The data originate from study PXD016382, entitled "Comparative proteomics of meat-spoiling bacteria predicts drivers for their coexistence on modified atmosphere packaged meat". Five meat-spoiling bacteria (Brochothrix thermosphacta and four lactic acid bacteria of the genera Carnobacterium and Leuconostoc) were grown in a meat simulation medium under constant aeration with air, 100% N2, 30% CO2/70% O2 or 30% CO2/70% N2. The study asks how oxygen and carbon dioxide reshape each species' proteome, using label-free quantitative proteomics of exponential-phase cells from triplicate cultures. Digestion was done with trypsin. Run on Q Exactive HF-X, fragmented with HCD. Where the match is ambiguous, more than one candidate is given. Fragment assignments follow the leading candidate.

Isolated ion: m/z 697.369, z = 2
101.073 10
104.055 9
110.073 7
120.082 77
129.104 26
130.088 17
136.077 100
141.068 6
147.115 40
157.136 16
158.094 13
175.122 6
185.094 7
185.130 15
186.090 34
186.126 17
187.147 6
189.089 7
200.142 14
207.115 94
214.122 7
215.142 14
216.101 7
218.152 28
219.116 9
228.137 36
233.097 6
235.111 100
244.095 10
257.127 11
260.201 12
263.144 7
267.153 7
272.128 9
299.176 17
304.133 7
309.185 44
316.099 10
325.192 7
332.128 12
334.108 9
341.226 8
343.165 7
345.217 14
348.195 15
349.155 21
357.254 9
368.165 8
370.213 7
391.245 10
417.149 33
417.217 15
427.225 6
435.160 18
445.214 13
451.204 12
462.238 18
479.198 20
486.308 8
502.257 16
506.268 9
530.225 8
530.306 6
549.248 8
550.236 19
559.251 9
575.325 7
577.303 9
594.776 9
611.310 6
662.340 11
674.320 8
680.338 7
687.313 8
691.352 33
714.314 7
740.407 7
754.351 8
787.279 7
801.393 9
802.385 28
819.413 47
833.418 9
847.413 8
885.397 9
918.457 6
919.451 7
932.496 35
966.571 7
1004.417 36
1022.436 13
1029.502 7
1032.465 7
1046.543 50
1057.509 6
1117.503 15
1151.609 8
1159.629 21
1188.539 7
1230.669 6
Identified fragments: 101.073 is Imm-Q, 104.055 is Imm-M, 129.104 is y1-H2O+, 130.088 is y1-NH3+, 136.077 is Imm-Y, 147.115 is y1+, 157.136 is int(AL-CO), 158.094 is int(NA-CO), 185.130 is int(AL), 186.090 is int(NA), 200.142 is int(LN-CO), 207.115 is a2+, 228.137 is int(LN), 235.111 is b2+, 260.201 is y2+, 299.176 is int(ALN), 348.195 is b3+, 391.245 is y3+, 445.214 is b4-NH3+, 462.238 is b4+, 506.268 is y4+, 575.325 is b5+, 577.303 is y5+, 674.320 is y6-NH3+, 691.352 is y6+, 802.385 is y7-NH3+, 819.413 is y7+, 932.496 is y8+, 1046.543 is y9+, 1117.503 is b10-NH3+, 1159.629 is y10+, 1230.669 is y11+
Peptide call: YALNIQNADMIK
Estimated confidence: very strong
Alternative assignments: n/a
Backbone bonds with an ion: 11 of 11 | Neutral mass: 1392.723 Da | Order taken from the database: none